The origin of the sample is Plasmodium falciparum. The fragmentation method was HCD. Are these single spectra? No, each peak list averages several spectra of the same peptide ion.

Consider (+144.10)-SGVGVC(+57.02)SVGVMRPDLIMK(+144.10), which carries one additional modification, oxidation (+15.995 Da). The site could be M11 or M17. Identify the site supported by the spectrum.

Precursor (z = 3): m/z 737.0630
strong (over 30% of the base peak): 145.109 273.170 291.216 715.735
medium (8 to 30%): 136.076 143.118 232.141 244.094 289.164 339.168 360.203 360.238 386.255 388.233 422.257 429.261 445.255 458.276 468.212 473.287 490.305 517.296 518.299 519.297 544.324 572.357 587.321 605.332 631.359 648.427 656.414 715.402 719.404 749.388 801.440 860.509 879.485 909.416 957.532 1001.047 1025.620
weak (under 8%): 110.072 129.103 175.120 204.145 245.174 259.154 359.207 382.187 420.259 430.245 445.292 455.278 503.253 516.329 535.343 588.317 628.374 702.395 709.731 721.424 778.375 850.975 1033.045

Supporting ion data: y2 at 422.257, y4 at 648.427 and y6 at 860.509. Fit: M11, not M17. The position is M11, as in (+144.10)-SGVGVC(+57.02)SVGVM(+15.99)RPDLIMK(+144.10).

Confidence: 0.99
Peak labels: 145.11 (whole tag) | 204.15 (a1) | 232.14 (b1) | 289.16 (b2) | 291.22 (y1) | 360.24 (a3) | 388.23 (b3) | 422.26 (y2) | 445.26 (b4) | 516.33 (a5) | 535.34 (y3) | 544.32 (b5) | 648.43 (y4) | 715.74 (precursor-CH4SO+++) | 860.51 (y6)